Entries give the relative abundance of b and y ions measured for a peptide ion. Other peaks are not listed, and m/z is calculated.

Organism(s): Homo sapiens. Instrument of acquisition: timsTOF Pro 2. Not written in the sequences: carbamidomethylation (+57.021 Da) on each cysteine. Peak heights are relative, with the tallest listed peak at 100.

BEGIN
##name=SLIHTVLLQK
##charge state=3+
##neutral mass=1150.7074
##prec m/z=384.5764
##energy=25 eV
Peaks
x=275.171 y=60 (y_2+)
x=388.255 y=100 (y_3+)
x=552.314 y=65 (b_5+)
x=651.382 y=77 (b_6+)
x=701.456 y=48 (y_6+)
END

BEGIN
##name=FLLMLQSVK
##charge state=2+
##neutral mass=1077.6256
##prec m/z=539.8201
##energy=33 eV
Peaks
x=261.160 y=20 (b_2+)
x=333.213 y=26 (y_3+)
x=374.244 y=19 (b_3+)
x=461.272 y=20 (y_4+)
x=574.356 y=70 (y_5+)
x=618.368 y=16 (b_5+)
x=705.396 y=63 (y_6+)
x=746.427 y=5 (b_6+)
x=818.480 y=100 (y_7+)
x=931.565 y=16 (y_8+)
END

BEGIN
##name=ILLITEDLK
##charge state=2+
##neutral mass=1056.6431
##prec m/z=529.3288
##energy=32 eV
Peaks
x=227.175 y=17 (b_2+)
x=260.197 y=22 (y_2+)
x=340.259 y=15 (b_3+)
x=375.224 y=35 (y_3+)
x=504.266 y=33 (y_4+)
x=554.391 y=14 (b_5+)
x=605.314 y=96 (y_5+)
x=718.398 y=100 (y_6+)
x=798.461 y=14 (b_7+)
x=831.482 y=76 (y_7+)
x=944.566 y=48 (y_8+)
END

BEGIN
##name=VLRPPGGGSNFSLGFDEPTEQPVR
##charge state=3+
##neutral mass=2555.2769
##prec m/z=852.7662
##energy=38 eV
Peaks
x=274.187 y=14 (y_2+)
x=369.261 y=33 (b_3+)
x=371.240 y=15 (y_3+)
x=413.725 y=48 (y_7++)
x=466.314 y=13 (b_4+)
x=468.257 y=19 (b_10++)
x=478.246 y=14 (y_8++)
x=499.299 y=19 (y_4+)
x=535.759 y=16 (y_9++)
x=541.791 y=26 (b_11++)
x=585.307 y=20 (b_12++)
x=609.293 y=24 (y_10++)
x=620.388 y=20 (b_6+)
x=628.341 y=22 (y_5+)
x=637.804 y=17 (y_11++)
x=641.849 y=32 (b_13++)
x=670.359 y=60 (b_14++)
x=677.409 y=16 (b_7+)
x=694.346 y=23 (y_12++)
x=729.389 y=20 (y_6+)
x=734.431 y=12 (b_8+)
x=737.862 y=13 (y_13++)
x=743.894 y=41 (b_15++)
x=801.407 y=23 (b_16++)
x=811.396 y=11 (y_14++)
x=821.463 y=13 (b_9+)
x=826.442 y=100 (y_7+)
x=865.928 y=53 (b_17++)
x=868.418 y=11 (y_15++)
x=935.506 y=23 (b_10+)
x=940.445 y=5 (y_17++)
x=955.484 y=32 (y_8+)
x=964.979 y=13 (b_19++)
x=1029.500 y=25 (b_20++)
x=1070.511 y=44 (y_9+)
x=1082.574 y=11 (b_11+)
x=1093.529 y=18 (b_21++)
x=1094.519 y=35 (y_21++)
x=1142.056 y=19 (b_22++)
x=1169.606 y=10 (b_12+)
x=1172.569 y=16 (y_22++)
x=1191.590 y=12 (b_23++)
x=1217.580 y=17 (y_10+)
x=1274.601 y=30 (y_11+)
x=1282.690 y=13 (b_13+)
x=1339.712 y=11 (b_14+)
x=1387.685 y=7 (y_12+)
x=1474.717 y=12 (y_13+)
x=1621.786 y=10 (y_14+)
END

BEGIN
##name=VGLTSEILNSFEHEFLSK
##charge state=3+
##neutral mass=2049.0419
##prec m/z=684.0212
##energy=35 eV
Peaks
x=270.181 y=46 (b_3+)
x=347.229 y=64 (y_3+)
x=371.229 y=53 (b_4+)
x=494.297 y=27 (y_4+)
x=518.759 y=53 (y_8++)
x=562.275 y=33 (y_9++)
x=587.304 y=95 (b_6+)
x=619.296 y=59 (y_10++)
x=623.340 y=59 (y_5+)
x=675.838 y=66 (y_11++)
x=700.388 y=24 (b_7+)
x=732.380 y=40 (y_12++)
x=760.399 y=31 (y_6+)
x=796.901 y=47 (y_13++)
x=840.417 y=62 (y_14++)
x=889.441 y=54 (y_7+)
x=890.941 y=64 (y_15++)
x=947.483 y=100 (y_16++)
x=952.475 y=30 (b_17++)
x=975.994 y=100 (y_17++)
x=1036.510 y=5 (y_8+)
x=1123.542 y=37 (y_9+)
x=1237.585 y=28 (y_10+)
x=1350.669 y=14 (y_11+)
END

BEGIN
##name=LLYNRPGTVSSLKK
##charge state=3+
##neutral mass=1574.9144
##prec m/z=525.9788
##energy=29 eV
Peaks
x=227.175 y=15 (b_2+)
x=275.208 y=14 (y_2+)
x=330.695 y=12 (b_5++)
x=388.292 y=8 (y_3+)
x=390.239 y=8 (b_3+)
x=475.324 y=10 (y_4+)
x=504.282 y=11 (b_4+)
x=507.790 y=14 (b_9++)
x=536.827 y=9 (y_10++)
x=551.306 y=15 (b_10++)
x=562.356 y=14 (y_5+)
x=593.849 y=11 (y_11++)
x=660.383 y=14 (b_5+)
x=675.380 y=100 (y_12++)
x=731.922 y=24 (y_13++)
x=814.457 y=9 (b_7+)
x=819.493 y=9 (y_8+)
x=915.505 y=6 (b_8+)
x=916.546 y=6 (y_9+)
x=1014.573 y=1 (b_9+)
x=1188.637 y=7 (b_11+)
x=1301.721 y=5 (b_12+)
END